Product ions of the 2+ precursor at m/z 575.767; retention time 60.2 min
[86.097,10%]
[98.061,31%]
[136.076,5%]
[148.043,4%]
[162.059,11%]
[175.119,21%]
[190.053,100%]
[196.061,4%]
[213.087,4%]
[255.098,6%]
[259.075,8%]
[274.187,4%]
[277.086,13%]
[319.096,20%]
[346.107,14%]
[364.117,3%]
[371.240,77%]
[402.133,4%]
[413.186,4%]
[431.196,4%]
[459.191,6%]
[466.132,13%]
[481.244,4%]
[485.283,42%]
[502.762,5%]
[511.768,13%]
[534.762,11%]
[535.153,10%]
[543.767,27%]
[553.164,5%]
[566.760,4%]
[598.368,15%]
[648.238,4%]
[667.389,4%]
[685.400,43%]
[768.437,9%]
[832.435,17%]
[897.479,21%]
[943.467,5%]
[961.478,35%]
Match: (+42.01)-M(+15.99)EM(+15.99)SLNPVR [secure]
Chemical formula: C46H79N13O17S2 | Share of listed intensity explained: 86% | Source protein: T-complex protein 1 subunit beta (CCT2, Q9W392)
Explained peaks:
175.119: y1
274.187: y2
371.240: y3
485.283: y4
598.368: y5
685.400: y6
832.435: y7
961.478: y8
481.244: y8++
190.053: b1
319.096: b2
466.132: b3
553.164: b4
667.389: y6-H2O
768.437: y7-CH4SO
897.479: y8-CH4SO
943.467: y8-H2O
255.098: b2-CH4SO
402.133: b3-CH4SO
535.153: b4-H2O
648.238: b5-H2O
162.059: a1
543.767: prec-CH4SO++
566.760: prec-H2O++
259.075: internal EM(+15.99)-H2O
277.086: internal EM(+15.99)
346.107: internal EM(+15.99)S-H2O
364.117: internal EM(+15.99)S
86.097: imm. L/I

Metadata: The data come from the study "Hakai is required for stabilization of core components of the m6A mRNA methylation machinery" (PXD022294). Derived from Drosophila melanogaster. Conditions of this sample: strain: S2R+; material: cells; silac mix: Hakai knockdown (heavy) vs lacZ control knockdown (light), forward. Protein digestion was performed with trypsin. The spectra come from Q Exactive Plus, and fragmentation was by HCD.